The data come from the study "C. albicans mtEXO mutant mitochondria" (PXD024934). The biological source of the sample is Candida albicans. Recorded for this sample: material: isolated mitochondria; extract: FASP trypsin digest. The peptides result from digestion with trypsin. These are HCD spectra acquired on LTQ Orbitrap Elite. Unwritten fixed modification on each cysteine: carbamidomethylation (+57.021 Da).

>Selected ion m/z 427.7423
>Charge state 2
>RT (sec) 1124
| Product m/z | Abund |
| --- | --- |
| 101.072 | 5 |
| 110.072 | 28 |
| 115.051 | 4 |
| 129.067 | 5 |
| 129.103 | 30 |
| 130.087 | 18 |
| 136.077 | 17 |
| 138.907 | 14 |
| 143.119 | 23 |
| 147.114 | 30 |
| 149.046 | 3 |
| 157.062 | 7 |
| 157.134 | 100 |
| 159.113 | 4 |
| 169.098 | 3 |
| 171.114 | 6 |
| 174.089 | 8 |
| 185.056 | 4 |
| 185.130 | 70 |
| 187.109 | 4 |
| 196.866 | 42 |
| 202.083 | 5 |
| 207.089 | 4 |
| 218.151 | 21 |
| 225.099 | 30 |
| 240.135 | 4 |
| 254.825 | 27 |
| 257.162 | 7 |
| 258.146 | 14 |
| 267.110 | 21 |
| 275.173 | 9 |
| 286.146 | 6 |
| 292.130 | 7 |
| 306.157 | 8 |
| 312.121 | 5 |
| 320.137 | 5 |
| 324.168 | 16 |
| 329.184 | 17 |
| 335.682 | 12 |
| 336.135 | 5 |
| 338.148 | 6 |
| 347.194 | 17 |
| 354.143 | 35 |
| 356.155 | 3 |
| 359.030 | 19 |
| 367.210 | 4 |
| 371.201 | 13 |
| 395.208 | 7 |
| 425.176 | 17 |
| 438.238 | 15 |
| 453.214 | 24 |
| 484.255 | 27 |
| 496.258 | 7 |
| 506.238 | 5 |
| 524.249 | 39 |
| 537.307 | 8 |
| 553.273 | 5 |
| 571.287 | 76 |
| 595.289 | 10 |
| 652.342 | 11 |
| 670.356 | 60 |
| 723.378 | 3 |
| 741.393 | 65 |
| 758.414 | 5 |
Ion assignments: y1 +K (147.114) | y2 +A (218.151) | y3 +E (347.194) | y4 +H (484.255) | y5 +S (571.287) | y5++ (286.146) | y6 +V (670.356) | y6++ (335.682) | y7 +A (741.393) | y7++ (371.201) | b2 +LA (185.130) | y1-H2O (129.103) | y1-NH3 (130.087) | y3-H2O (329.184) | y5-H2O (553.273) | y6-H2O (652.342) | y7-H2O (723.378) | a2 (157.134) | int. AV-CO (143.119) | int. VS-CO (159.113) | int. VS-H2O (169.098) | int. AV (171.114) | int. VS (187.109) | int. SH-H2O (207.089) | int. SH (225.099) | int. AVS-H2O (240.135) | int. AVS (258.146) | int. HE (267.110) | int. VSH-H2O (306.157) | int. HEA-H2O (320.137) | int. VSH (324.168) | int. SHE-H2O (336.135) | int. HEA (338.148) | int. SHE (354.143) | int. AVSH (395.208) | int. VSHE (453.214) | immonium H (110.072)
ID: LAVSHEAK (very strong)
PTMs: none
Molecular formula: C37H63N11O12
Explained intensity: 73%
Species: Candida albicans